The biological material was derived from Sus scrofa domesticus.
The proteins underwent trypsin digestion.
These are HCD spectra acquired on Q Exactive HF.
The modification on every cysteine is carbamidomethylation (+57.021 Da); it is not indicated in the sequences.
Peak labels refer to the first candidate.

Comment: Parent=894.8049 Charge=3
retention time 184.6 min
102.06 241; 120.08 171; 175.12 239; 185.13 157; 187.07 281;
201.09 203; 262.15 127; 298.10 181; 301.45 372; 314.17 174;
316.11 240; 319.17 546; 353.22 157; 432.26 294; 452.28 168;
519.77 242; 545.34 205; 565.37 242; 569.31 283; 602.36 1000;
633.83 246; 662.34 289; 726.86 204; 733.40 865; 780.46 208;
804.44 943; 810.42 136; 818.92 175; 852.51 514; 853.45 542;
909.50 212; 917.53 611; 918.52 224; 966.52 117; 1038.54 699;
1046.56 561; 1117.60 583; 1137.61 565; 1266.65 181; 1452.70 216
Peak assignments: 175.12 is y1 +R | 262.15 is y2 +S | 319.17 is y3 +G | 432.26 is y4 +L | 545.34 is y5 +L | 602.36 is y6 +G | 733.40 is y7 +M | 804.44 is y8 +A | 917.53 is y9 +L | 1046.56 is y10 +E | 1117.60 is y11 +A | 810.42 is y23+++ | 353.22 is b4 | 452.28 is b5 +V | 565.37 is b6 +L | 780.46 is b8 +SQ | 909.50 is b9 +E | 1038.54 is b10 +E | 1137.61 is b11 +V | 1266.65 is b12 +E | 1452.70 is b14 +GE | 185.13 is int(LA) | 187.07 is int(EG) | 201.09 is int(AE) | 298.10 is int(EGE-H2O) | 314.17 is int(ELA) | 316.11 is int(EGE) | 102.06 is imm. E
Top hit: VPGVVLSQEEVEGELAELAMGLLGSR
Match probability: 0.75
Other possibilities: PVGVVLSQEEVEGELAELAMGLLGSR (0.25)
Two adjacent residues could be the other way round.